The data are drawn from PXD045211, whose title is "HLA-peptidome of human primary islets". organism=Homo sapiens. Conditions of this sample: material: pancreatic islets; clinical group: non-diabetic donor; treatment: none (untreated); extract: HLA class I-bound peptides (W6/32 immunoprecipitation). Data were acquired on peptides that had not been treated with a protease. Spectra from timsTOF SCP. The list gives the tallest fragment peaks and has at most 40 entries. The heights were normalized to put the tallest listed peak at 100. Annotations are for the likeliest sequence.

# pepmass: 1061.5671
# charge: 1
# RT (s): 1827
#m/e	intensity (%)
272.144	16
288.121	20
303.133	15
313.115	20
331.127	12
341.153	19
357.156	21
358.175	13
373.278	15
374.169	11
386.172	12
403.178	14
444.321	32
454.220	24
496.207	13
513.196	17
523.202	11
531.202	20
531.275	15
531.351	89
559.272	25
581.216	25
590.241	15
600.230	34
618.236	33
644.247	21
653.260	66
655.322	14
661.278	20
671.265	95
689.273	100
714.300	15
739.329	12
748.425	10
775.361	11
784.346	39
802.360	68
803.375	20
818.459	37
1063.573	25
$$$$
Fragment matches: [(689.273, "b8"), (671.265, "b8-H2O"), (531.351, "y5"), (802.360, "b9"), (784.346, "b9-H2O"), (818.459, "y8"), (600.230, "b7-H2O"), (618.236, "b7"), (444.321, "y4"), (288.121, "internal ASE"), (803.375, "b9 M+1"), (531.202, "b6"), (661.278, "a8"), (513.196, "b6-H2O"), (590.241, "a7"), (373.278, "y3"), (331.127, "internal GDAS")]
Peptide call: AGDASESALLK, probability 98%
PTMs: none
Formula: C44H76N12O18
Theoretical neutral mass: 1060.5401 Da
Share of listed intensity explained: 61%
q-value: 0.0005
Observed mass: 1060.560 Da